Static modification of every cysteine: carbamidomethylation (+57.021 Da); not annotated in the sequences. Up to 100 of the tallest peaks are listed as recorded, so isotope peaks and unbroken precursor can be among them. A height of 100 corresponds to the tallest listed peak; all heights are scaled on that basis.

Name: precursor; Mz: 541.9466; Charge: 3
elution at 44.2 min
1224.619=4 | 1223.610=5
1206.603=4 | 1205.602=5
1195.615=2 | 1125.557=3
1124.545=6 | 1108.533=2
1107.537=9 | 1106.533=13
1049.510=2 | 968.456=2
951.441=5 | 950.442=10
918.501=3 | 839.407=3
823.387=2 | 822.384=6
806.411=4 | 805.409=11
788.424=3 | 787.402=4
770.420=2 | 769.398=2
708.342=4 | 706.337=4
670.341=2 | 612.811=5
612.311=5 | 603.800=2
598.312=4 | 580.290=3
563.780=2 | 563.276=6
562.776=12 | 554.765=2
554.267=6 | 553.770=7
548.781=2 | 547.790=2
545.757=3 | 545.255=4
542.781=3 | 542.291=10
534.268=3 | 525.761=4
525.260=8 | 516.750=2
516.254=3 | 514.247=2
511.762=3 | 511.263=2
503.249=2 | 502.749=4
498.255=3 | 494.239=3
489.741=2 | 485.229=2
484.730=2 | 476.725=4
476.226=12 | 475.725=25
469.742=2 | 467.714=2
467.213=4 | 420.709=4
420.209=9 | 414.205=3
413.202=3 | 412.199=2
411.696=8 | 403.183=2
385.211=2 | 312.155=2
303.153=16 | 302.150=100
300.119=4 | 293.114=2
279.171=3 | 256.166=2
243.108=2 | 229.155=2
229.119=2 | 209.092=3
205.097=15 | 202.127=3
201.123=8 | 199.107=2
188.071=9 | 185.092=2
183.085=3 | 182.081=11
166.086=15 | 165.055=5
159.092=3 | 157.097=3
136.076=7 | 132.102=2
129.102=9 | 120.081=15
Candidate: EPSQRQNQVGVVPW, high, 90%
Mods: none
Molecular formula: C71H110N22O22
Calculated monoisotopic mass: 1622.8165 Da
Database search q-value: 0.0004
From protein: ATP-dependent RNA helicase A (DHX9, Q08211)
Observed mass: 1622.818 Da
Order not fixed by the main ion series: E1-Q8
Fragment assignments:
302.150: y2
475.725: b8-18(2+)
303.153: y2 iso1
205.097: y1
1106.533: b10-18
476.226: b8-18(2+) iso1
562.776: b10(2+)
950.442: b8-18
1107.537: b10-18 iso1
129.102: VG-28 internal
525.260: b9-18(2+)
411.696: b7-18(2+)
553.770: b10-18(2+)
1124.545: b10
822.384: b7-18
554.267: b10-18(2+) iso1
563.276: b10(2+) iso1
1205.602: b11-18
1223.610: b11
951.441: b8-18 iso1
612.811: b11(2+) iso1
612.311: b11(2+)
525.761: b9-18(2+) iso1
1224.619: b11 iso1
708.342: b6-18
476.725: b8-18(2+) iso2
1206.603: b11-18 iso1
209.092: b2-18
157.097: VG internal
580.290: b5-18
534.268: b9(2+)
1125.557: b10 iso1
159.092: immonium W
1049.510: b9-18
256.166: VGV internal
412.199: b7-18(2+) iso1
484.730: b8(2+)
823.387: b7-18 iso1
1195.615: a11
603.800: b11-17(2+)
1108.533: b10-18 iso2
554.765: b10-18(2+) iso2
185.092: PS internal
968.456: b8
485.229: b8(2+) iso1
563.780: b10(2+) iso2
243.108: QN internal
199.107: a2

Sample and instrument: This sample is of Homo sapiens origin. Anti-HA immunoprecipitation from HEK 293T cells; S-trap digestion with chymotrypsin, reduction and alkylation, Oasis HLB cleanup; nanoAcquity nanoLC on Q Exactive Plus, DDA Top10; Proteome Discoverer search for arginine methylation. Sample conditions: strain: HEK 293T; extract: chymotrypsin digest. Proteins were subjected to digestion with chymotrypsin. Fragment ions were generated by HCD.